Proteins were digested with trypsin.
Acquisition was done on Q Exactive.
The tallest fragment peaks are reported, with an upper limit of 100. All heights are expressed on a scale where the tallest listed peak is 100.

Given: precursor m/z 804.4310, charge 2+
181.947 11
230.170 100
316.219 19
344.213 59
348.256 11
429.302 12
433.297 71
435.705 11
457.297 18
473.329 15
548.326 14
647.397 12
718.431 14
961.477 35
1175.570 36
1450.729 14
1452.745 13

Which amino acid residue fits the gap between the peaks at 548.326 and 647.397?
Difference 99.071, in line with valine (V) (residue mass 99.068).

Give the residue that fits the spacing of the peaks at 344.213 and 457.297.
The residue mass of leucine or isoleucine (L/I) is 113.084, which matches the gap of 113.084.

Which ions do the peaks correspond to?
433.297 y2, 548.326 y3, 647.397 y4, 718.431 y5, 344.213 b1, 457.297 b2, 961.477 b6, 1175.570 b8, 316.219 a1, 429.302 a2, 230.170 whole tag

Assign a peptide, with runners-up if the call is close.
[TMT6plex]-NLC[Carbamidomethyl]SWAVDGK[TMT6plex] [99%]

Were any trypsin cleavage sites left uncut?
No site was missed.

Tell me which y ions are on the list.
y2, y3, y4 and y5.

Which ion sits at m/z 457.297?
The signal at m/z 457.297 is annotated b2: the first 2 residues (NL), charge 1+.